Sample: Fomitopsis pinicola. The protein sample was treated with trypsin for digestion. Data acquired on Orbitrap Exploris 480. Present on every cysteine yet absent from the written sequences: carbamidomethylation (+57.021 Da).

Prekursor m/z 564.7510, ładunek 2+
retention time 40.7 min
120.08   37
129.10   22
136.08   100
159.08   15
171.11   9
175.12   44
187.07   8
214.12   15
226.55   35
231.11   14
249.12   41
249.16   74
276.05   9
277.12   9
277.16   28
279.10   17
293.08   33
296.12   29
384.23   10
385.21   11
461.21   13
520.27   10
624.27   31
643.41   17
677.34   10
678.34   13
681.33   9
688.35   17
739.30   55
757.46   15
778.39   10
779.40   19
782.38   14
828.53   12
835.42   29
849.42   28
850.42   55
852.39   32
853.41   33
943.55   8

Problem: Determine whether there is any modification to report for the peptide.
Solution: None.

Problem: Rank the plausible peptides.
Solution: EFIDYNGDR (99%)

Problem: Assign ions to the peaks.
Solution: 175.12 [y1], 461.21 [y4], 624.27 [y5], 739.30 [y6], 852.39 [y7], 277.12 [b2], 249.12 [a2], 120.08 [imm F], 136.08 [imm Y]

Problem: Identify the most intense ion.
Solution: At m/z 136.08 the ion is imm Y, which denotes the immonium ion of tyrosine.

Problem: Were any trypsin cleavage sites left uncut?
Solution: No, none.

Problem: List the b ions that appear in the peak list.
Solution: b2.